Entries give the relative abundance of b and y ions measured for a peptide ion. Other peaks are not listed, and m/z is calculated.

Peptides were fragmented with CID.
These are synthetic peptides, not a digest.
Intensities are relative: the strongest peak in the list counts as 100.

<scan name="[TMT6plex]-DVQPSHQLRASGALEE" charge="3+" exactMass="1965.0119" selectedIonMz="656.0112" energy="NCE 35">
<x>277.103 345.197 390.187 444.266 447.238 511.267 518.246 537.283 567.809 572.324 605.278 605.812 645.859 681.378 697.855 724.894 753.405 756.409 788.923 811.418 832.416 845.465 909.987 945.500 1073.559</x>
<height>2 6 2 2 6 13 2 2 6 13 6 8 9 6 6 11 4 9 68 4 8 100 59 6 4</height>
<assignment>"y(2)" "b(1)" "y(3)" "b(2)" "b(6)++" "b(7)++" "y(5)" "y(10)++" "b(8)++" "b(3)" "y(6)" "y(11)++" "b(9)++" "b(10)++" "y(13)++" "b(11)++" "b(12)++" "b(5)" "b(13)++" "y(15)++" "y(8)" "b(14)++" "b(15)++" "y(9)" "y(10)"</assignment>
</scan>

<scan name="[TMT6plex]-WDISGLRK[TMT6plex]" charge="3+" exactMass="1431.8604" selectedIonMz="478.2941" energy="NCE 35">
<x>351.745 376.276 416.250 451.803 509.316 529.303 531.276 532.377 644.361 731.393 788.414 789.514</x>
<height>1 6 2 100 2 3 40 10 4 2 3 1</height>
<assignment>"y(4)++" "y(1)" "b(1)" "y(6)++" "y(7)++" "b(7)++" "b(2)" "y(2)" "b(3)" "b(4)" "b(5)" "y(5)"</assignment>
</scan>

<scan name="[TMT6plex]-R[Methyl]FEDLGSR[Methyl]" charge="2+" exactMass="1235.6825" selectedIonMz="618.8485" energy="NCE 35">
<x>189.135 396.216 400.287 446.272 452.758 481.269 524.785 547.355 561.299 676.398 690.342 791.425 837.410 904.509 961.530 1048.562</x>
<height>3 8 3 100 1 2 4 2 9 8 1 98 8 1 2 5</height>
<assignment>"y(1)" "b(4)++" "b(1)" "y(4)" "b(5)++" "b(6)++" "b(7)++" "b(2)" "y(5)" "b(3)" "y(6)" "b(4)" "y(7)" "b(5)" "b(6)" "b(7)"</assignment>
</scan>

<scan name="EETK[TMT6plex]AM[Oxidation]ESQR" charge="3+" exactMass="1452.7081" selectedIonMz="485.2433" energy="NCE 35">
<x>175.119 259.092 260.130 303.178 333.647 359.203 360.140 369.166 390.210 394.721 468.239 519.252 532.760 547.795 576.276 598.319 640.306 666.288 717.398 737.325</x>
<height>10 10 2 12 33 16 6 33 55 10 59 100 6 45 4 59 6 53 2 39</height>
<assignment>"y(1)" "b(2)" "y(4)++" "y(2)" "y(5)++" "b(4)++" "b(3)" "y(6)++" "y(3)" "b(5)++" "b(6)++" "y(4)" "b(7)++" "y(7)++" "b(8)++" "y(8)++" "b(9)++" "y(5)" "b(4)" "y(6)"</assignment>
</scan>